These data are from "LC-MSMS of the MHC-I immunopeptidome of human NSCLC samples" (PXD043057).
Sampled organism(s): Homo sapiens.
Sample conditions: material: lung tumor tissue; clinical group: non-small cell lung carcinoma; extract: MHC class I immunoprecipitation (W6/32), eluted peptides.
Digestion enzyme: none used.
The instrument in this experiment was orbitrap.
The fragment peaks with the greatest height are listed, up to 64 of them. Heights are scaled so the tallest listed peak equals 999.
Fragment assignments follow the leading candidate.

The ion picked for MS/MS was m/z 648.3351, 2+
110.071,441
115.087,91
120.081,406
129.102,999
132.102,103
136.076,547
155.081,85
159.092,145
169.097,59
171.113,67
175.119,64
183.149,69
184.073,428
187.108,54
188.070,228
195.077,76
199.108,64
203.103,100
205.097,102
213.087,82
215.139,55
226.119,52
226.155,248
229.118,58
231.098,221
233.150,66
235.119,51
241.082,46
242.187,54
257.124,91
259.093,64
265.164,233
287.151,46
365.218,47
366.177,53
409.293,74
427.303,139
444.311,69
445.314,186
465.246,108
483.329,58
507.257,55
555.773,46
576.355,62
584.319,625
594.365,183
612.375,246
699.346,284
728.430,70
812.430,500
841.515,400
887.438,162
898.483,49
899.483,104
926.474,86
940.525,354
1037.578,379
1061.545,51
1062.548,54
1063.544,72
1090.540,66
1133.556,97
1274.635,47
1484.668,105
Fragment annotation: y(4) (584.319) | y(5) (699.346) | y(6) (812.430) | y(7) (940.525) | y(8) (1037.578) | b(2) (259.093) | b(2)-H2O (241.082) | a(2) (231.098) | immonium F (120.081) | immonium Y (136.076)
First choice: EEPKIDFRVY [confident]
Formula: C60H90N14O18
Monoisotopic mass: 1294.6558 Da
Protein's organism: Homo sapiens
Precursor neutral mass: 1294.656 Da
Residues the ladder does not order: F7-Y10